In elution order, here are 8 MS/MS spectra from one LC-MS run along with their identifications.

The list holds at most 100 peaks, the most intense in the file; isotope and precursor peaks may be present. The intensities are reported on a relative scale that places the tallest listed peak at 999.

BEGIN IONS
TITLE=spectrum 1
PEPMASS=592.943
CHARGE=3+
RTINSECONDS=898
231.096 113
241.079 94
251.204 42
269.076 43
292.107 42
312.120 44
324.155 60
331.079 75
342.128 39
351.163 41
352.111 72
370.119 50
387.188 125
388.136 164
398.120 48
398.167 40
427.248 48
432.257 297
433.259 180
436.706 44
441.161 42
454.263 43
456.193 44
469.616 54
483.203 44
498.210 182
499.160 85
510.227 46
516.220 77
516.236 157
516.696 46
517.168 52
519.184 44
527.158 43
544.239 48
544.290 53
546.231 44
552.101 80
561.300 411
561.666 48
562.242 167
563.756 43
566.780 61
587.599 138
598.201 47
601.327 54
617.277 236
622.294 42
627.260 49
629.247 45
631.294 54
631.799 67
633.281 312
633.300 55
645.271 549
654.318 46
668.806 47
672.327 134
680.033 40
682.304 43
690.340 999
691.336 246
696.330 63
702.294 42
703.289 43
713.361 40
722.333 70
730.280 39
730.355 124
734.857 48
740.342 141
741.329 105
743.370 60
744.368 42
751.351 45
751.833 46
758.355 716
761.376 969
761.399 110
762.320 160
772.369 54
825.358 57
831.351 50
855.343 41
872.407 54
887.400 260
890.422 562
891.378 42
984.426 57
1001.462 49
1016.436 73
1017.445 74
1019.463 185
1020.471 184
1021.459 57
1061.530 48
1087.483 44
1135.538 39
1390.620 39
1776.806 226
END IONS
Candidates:
#1 KEEEELEEAEEERK (secure, 99%)
Calculated monoisotopic mass: 1775.8061 Da
Assignments: y5 at 690.340; y6 at 761.376; b6 at 758.355; y7 at 890.422; b5 at 645.271; y4 at 561.300; y3 at 432.257; b7 at 887.400; a5 at 617.277; precursor at 1776.806; y8 at 1019.463; y8 iso1 at 1020.471; b4-H2O at 498.210; y3 iso1 at 433.259; internal-EEE at 388.136; b4 at 516.236; b6-H2O at 740.342; y5-H2O at 672.327; b3 at 387.188; b6-NH3 at 741.329; b8 iso1 at 1017.445; b8 at 1016.436; y10++ iso1 at 631.799; y9++ at 566.780; y6-H2O at 743.370; y10++ at 631.294; y7-H2O at 872.407; b5-H2O at 627.260; y8-H2O at 1001.462; b9++ at 544.239; y8++ at 510.227; y12-NH3++ at 751.833; y12-H2O++ at 751.351; y7-H2O++ at 436.706; b9 at 1087.483; y10-H2O++ at 622.294; y6-H2O iso1 at 744.368; y11 at 1390.620

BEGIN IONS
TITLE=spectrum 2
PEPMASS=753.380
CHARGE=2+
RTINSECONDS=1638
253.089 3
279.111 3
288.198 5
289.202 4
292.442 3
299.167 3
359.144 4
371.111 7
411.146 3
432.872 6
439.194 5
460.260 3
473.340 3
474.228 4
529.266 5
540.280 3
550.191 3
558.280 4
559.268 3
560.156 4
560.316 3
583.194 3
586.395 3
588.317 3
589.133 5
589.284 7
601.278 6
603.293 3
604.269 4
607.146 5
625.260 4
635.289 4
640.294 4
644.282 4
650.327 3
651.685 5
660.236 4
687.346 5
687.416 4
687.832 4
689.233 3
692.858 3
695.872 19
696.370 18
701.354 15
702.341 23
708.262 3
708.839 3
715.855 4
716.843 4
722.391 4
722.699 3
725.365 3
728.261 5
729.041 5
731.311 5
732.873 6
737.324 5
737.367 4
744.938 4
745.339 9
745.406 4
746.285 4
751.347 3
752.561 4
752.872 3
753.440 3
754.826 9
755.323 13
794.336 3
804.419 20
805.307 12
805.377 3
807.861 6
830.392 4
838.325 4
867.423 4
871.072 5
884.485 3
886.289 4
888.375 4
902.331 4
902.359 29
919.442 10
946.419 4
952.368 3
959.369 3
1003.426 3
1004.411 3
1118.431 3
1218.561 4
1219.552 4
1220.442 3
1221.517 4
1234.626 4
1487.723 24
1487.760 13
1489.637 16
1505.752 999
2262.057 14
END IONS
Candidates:
#1 DRTTLDQTTGELR (probable, 90%)
Calculated monoisotopic mass: 1504.7481 Da
Assignments: precursor at 1505.752; b6 at 702.341; y7 at 804.419; y12++ at 695.872; y12++ iso1 at 696.370; y8 at 919.442; b11-NH3++ at 601.278; y12-NH3++ at 687.346; y2 at 288.198; y5-NH3 at 558.280; b11 at 1218.561; b4 at 474.228; y11 at 1234.626; b7 at 830.392

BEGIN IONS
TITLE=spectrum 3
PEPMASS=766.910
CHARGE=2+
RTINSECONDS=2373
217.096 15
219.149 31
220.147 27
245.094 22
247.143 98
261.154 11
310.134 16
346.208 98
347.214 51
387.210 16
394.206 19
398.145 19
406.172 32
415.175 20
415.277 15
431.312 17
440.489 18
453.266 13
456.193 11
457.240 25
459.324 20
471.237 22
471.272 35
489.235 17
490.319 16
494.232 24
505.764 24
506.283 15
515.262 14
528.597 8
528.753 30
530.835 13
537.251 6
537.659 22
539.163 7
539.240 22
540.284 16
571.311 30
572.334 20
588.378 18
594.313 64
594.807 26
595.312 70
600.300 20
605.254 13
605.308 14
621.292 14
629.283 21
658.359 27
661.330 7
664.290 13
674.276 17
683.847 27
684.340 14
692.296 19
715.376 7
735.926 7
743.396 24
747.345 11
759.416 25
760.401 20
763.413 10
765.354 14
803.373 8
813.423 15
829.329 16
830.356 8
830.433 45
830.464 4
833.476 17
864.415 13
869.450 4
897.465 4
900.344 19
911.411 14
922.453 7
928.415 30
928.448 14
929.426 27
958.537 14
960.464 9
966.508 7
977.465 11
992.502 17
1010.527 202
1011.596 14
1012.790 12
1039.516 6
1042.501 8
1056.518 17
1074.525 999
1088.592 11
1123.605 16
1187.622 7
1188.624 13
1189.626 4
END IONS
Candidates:
#1 VFVIPM[+15.9949]ATSTSHVK (secure, 99%)
Calculated monoisotopic mass: 1531.8069 Da
Assignments: y10 at 1074.525; y10-CH4SO at 1010.527; b2 at 247.143; b3 at 346.208; y11++ at 594.313; b3 iso1 at 347.214; y8 at 830.433; a2 at 219.149; y5 at 571.311; y10-H2O++ at 528.753; y6 at 658.359; y9-CH4SO++ at 457.240; internal-PM[+15.9949] at 245.094; y9++ at 489.235; y10-H2O at 1056.518; y11-CH4SO at 1123.605; y8-NH3 at 813.423; internal-PM[+15.9949]ATST at 605.254; y9 at 977.465; y11 at 1187.622

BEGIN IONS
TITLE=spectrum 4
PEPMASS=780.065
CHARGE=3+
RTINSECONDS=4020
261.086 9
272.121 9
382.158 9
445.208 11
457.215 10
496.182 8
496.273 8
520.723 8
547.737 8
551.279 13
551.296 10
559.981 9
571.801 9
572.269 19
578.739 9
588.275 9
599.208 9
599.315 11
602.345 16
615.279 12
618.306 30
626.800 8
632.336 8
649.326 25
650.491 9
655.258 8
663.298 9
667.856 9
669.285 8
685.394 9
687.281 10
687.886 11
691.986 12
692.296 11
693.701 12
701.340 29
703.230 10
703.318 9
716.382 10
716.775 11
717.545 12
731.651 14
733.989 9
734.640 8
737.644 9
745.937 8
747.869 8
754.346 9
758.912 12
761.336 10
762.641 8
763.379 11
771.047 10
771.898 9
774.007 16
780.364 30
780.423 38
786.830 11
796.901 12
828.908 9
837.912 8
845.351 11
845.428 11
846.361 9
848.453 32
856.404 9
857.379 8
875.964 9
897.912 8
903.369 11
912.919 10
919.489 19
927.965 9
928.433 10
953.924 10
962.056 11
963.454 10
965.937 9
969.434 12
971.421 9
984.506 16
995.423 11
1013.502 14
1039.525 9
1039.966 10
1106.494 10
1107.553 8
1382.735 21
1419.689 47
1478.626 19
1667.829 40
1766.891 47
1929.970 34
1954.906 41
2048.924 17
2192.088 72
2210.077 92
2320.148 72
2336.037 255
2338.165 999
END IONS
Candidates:
#1 KGEGISLYAPSHGLQEVYFDK (secure, 99%)
Calculated monoisotopic mass: 2337.1641 Da
Assignments: precursor at 2338.165; y20 at 2210.077; b20 at 2192.088; b17 at 1766.891; y12 at 1419.689; b16 at 1667.829; b18 at 1929.970; b8 at 848.453; y10++ at 618.306; y12-H2O++ at 701.340; b13++ at 649.326; y4 at 572.269; b9 at 919.489; y7 at 928.433; b7 at 685.394

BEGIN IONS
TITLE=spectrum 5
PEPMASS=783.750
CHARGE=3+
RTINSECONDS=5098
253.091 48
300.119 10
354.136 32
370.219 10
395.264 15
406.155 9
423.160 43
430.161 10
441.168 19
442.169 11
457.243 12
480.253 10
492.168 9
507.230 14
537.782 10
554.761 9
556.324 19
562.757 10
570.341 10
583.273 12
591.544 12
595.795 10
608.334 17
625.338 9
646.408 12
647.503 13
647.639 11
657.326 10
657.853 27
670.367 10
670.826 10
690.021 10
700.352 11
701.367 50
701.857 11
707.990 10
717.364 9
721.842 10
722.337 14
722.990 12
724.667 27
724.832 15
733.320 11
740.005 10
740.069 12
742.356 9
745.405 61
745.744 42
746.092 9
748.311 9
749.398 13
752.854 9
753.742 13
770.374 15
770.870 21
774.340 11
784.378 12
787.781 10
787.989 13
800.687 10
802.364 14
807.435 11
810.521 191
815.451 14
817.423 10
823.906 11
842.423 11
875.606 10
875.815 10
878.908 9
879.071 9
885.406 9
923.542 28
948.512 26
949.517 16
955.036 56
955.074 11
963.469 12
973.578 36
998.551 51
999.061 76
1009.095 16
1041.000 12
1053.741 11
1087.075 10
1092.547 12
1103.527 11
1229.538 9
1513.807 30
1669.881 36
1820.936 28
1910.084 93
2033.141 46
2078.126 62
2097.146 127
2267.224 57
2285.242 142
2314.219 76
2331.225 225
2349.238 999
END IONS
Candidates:
#1 DHTSPLALISGM[+15.9949]HYPLAQLIR (secure, 99%)
Calculated monoisotopic mass: 2348.2311 Da
Assignments: precursor at 2349.238; y7 at 810.521; y19 at 2097.146; y18++ iso1 at 999.061; y20+++ at 745.405; y17++ at 955.036; y18++ at 998.551; y12++ at 701.367; b2 at 253.091; y19-CH4SO at 2033.141; b4-H2O at 423.160; y20+++ iso1 at 745.744; y8 at 973.578; b3 at 354.136; b17 at 1820.936; y11++ at 657.853; b9 at 948.512; b14++ iso1 at 770.870; b4 at 441.168; b9 iso1 at 949.517; internal-PLAL at 395.264; b14++ at 770.374; b7 at 722.337; y13-NH3++ at 749.398; b11 at 1092.547; b4 iso1 at 442.169; b8-H2O at 817.423; b11-H2O++ at 537.782

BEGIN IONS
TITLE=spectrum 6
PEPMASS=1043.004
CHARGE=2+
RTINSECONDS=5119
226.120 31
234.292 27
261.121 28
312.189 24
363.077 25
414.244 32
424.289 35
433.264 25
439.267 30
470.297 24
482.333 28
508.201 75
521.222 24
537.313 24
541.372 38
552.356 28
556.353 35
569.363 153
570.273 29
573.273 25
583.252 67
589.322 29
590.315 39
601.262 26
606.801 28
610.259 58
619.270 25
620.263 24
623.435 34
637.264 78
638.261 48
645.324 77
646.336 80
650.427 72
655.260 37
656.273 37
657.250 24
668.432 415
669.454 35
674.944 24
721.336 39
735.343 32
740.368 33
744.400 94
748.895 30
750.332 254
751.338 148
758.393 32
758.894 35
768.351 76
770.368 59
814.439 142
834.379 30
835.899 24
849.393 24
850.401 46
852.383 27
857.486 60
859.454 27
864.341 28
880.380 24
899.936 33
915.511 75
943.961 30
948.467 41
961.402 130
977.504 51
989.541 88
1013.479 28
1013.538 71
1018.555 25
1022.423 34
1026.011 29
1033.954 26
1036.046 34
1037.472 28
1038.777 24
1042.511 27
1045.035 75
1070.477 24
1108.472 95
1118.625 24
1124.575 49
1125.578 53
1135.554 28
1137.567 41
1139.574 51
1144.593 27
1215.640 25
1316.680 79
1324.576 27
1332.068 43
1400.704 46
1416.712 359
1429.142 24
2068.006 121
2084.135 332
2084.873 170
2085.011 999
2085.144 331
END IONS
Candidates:
#1 [-17.0265]-QSAMSIM[+15.9949]NVFYPAGASGLNK (probable, 90%)
Calculated monoisotopic mass: 2083.9707 Da
Assignments: y9 at 814.439; b9 at 961.402; b10 at 1108.472; b6-H2O at 583.252; y11 iso1 at 1125.578; y10 at 977.504; y11 at 1124.575; y17-NH3++ at 899.936; y18++ at 943.961; y6 at 589.322; b6 at 601.262
Probable second peptide in the scan: EYNTFITAETGLVGSSPAAR (2+), giving y4 at 414.244; b4 at 508.201; y8 at 744.400; b6 at 768.351; y9 at 857.486; y12 at 1144.593; y14 at 1316.680

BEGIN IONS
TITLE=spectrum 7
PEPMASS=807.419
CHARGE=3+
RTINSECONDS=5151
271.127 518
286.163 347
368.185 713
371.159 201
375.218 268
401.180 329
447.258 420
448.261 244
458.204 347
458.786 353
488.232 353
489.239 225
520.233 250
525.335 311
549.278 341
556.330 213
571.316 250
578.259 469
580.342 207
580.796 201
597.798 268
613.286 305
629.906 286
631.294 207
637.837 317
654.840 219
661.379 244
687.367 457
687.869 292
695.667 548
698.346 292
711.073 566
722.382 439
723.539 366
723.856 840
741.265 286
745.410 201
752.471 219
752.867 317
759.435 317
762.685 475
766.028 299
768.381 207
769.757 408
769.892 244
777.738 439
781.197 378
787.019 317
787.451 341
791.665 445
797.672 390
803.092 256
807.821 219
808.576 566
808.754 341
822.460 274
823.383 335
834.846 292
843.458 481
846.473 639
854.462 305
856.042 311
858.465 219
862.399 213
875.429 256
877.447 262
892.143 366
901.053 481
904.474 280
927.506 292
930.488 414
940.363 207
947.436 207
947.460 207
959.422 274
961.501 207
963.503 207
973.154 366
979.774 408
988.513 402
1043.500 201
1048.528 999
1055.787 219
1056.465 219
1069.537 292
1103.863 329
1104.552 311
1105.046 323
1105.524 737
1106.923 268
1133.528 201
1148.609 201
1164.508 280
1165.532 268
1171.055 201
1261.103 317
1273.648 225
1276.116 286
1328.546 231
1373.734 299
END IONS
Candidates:
#1 IVAYYHVGAADLVSDSVWVDIK (probable, 90%)
Calculated monoisotopic mass: 2419.2424 Da
Assignments: y9 at 1048.528; y7 at 846.473; b4 at 447.258; y20++ iso1 at 1105.046; y6 at 759.435; y20++ at 1104.552; y3 at 375.218; b4 iso1 at 448.261; b12 at 1273.648; y8 at 961.501; b11++ at 580.796

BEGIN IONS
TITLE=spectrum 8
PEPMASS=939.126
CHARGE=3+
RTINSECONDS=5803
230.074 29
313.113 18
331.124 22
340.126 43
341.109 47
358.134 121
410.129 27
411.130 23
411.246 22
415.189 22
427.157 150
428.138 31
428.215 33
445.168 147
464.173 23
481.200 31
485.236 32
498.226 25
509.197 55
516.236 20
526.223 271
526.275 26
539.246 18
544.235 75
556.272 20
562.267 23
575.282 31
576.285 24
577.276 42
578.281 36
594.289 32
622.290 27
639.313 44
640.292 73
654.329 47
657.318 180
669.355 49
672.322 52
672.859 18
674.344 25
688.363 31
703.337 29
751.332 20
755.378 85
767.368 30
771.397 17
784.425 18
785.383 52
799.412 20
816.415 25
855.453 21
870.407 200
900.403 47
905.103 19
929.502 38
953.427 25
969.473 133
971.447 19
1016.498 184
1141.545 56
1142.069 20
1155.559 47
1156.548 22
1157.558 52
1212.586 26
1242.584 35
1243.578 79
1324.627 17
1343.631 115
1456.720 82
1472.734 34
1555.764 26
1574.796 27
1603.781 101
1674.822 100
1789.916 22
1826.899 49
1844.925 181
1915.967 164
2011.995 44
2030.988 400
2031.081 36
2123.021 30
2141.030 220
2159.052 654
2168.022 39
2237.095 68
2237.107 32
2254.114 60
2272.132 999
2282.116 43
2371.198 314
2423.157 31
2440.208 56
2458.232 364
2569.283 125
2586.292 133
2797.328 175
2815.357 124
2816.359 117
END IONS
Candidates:
#1 NDQSVLQDAGLAFITSWVDTQDHVR (secure, 99%)
Calculated monoisotopic mass: 2814.3573 Da
Assignments: y20 at 2272.132; y19 at 2159.052; y18 at 2030.988; y22 at 2458.232; y21 at 2371.198; b5-H2O at 526.223; y19-H2O at 2141.030; y7 at 870.407; y16 at 1844.925; b6 at 657.318; y17 at 1915.967; b4-H2O at 427.157; b4 at 445.168; y8 at 969.473; y23 at 2586.292; y23-NH3 at 2569.283; precursor at 2815.357; b3 at 358.134; precursor iso1 at 2816.359; y11 at 1343.631; y13 at 1603.781; y14 at 1674.822; y6 at 755.378; y12 at 1456.720; b5 at 544.235; b6-NH3 at 640.292; y20-H2O at 2254.114; b11 at 1141.545; y22-H2O at 2440.208; y11++ at 672.322; b7 at 785.383; y16-H2O at 1826.899; b8 at 900.403; y9 at 1155.559; b3-NH3 at 341.109; y5 at 654.329; b6-H2O at 639.313; b3-H2O at 340.126; y10 at 1242.584; b14 at 1472.734; internal-LQDA at 428.215; y8++ at 485.236; b4-NH3 at 428.138; b7-H2O at 767.368; b2 at 230.074; b12 at 1212.586; y4 at 526.275; b15-H2O at 1555.764; b9-H2O at 953.427; internal-DQS at 331.124; y3 at 411.246; b9 at 971.447; internal-DQS-H2O at 313.113

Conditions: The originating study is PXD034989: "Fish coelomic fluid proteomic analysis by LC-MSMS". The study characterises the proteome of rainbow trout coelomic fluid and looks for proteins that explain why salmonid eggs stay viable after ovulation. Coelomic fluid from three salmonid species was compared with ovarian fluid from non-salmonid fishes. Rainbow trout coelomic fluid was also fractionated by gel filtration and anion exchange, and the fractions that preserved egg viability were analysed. Enzyme: trypsin. The mass spectrometer was timsTOF Pro.